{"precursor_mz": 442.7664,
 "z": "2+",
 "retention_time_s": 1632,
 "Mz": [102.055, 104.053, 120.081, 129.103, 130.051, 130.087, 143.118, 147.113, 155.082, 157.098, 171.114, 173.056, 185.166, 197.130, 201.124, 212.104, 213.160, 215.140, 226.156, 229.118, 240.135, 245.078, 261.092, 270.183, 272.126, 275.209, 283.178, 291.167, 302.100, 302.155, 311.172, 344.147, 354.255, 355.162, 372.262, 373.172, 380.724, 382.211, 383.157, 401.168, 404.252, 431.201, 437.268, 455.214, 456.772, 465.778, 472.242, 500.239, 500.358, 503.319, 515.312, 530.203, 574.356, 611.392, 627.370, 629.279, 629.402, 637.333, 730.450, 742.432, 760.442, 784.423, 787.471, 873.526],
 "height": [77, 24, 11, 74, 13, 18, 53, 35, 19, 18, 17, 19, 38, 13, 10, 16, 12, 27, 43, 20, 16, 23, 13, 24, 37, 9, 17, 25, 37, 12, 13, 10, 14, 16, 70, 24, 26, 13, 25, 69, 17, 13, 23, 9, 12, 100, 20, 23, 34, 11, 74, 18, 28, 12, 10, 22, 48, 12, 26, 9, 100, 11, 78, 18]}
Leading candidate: PGGVAVLSGK - very high, 99%
Chemical formula: C39H69N11O12 | Share of listed intensity explained: 22% | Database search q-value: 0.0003 | Specificity: one end was not made by the enzyme | Order not shown by the fragments: S8-G9
Fragment ions:
- 129.103: y1-H2O
- 130.087: y1-NH3
- 147.113: y1
- 155.082: b2
- 212.104: b3
- 283.178: a4
- 291.167: y3
- 311.172: b4
- 382.211: b5
- 404.252: y4
- 503.319: y5
- 574.356: y6
- 730.450: y8
- 787.471: y9

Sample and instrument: Taxonomy: Desulfofundulus sp. TPOSR. Experimental condition: strain: TPOSR (DSM 110707); genome: GCF_011393055.1; material: cells; treatment: lactate (20 mM) as electron donor; time: mid-exponential phase. The digest was prepared with trypsin. Tandem mass spectra were obtained on Orbitrap Exploris 480 by means of HCD fragmentation.